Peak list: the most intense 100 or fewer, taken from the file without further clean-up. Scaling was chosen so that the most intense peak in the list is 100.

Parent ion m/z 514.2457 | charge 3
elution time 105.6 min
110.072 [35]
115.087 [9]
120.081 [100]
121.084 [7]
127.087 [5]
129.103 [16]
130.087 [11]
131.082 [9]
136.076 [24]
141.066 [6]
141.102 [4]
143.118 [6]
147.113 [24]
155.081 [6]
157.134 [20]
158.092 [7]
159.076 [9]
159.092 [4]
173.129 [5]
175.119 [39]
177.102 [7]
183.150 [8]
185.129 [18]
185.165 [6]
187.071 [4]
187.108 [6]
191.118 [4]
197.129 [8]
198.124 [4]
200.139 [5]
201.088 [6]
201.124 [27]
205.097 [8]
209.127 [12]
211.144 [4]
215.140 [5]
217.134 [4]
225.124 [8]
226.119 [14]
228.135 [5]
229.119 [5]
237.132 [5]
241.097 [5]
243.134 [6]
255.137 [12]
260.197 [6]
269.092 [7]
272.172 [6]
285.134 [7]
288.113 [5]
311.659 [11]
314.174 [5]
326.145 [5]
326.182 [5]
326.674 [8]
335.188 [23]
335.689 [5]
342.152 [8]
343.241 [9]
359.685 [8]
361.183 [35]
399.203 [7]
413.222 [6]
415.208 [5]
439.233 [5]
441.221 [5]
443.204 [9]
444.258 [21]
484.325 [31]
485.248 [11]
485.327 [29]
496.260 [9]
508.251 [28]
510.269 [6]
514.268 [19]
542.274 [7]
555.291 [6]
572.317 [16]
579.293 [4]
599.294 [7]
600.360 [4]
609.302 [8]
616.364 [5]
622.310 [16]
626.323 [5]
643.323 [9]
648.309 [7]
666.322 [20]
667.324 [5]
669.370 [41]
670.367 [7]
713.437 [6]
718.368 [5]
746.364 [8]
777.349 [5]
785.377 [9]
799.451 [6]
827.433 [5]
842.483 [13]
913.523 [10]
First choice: TGFHVGFEGTFGER
Estimated confidence: 99%
Other candidates: n/a
Calculated monoisotopic mass: 1539.7106 Da
Precursor error: +3.0 ppm
Intensity explained: 32%
Bond coverage: 10 of 13
Protein: DNA replication licensing factor MCM3 (mcm-3, Q9XVR7)
Residues: 101-114
Taxon: Caenorhabditis elegans
Order taken from the database: T1-G2, F3-H4, G12-E13
Ion assignments: 120.081 imm F, 175.119 y1, 110.072 imm H, 361.183 y3, 508.251 y4, 666.322 y6, 159.076 b2, 443.204 b4, 131.082 a2, 609.302 y5, 746.364 b7, 542.274 b5, 158.092 y1-NH3, 599.294 b6, 648.309 y6-H2O, 121.084 imm F M+1, 141.066 b2-H2O, 415.208 a4, 718.368 a7, 777.349 y7-H2O, 667.324 y6 M+1
Probable co-eluting peptide: FGPPPFASAPQTAPR [z=3] - 205.097 b2, 272.172 y2, 399.203 b4, 444.258 y4, 496.260 b5, 572.317 y5, 643.323 b6, 669.370 y6, 827.433 y8

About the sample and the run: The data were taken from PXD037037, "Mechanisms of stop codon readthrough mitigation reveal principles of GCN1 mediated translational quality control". The study covers Caenorhabditis elegans and Homo sapiens. Digestion: trypsin. The measurements used Q Exactive HF as the mass spectrometer and HCD for fragmentation.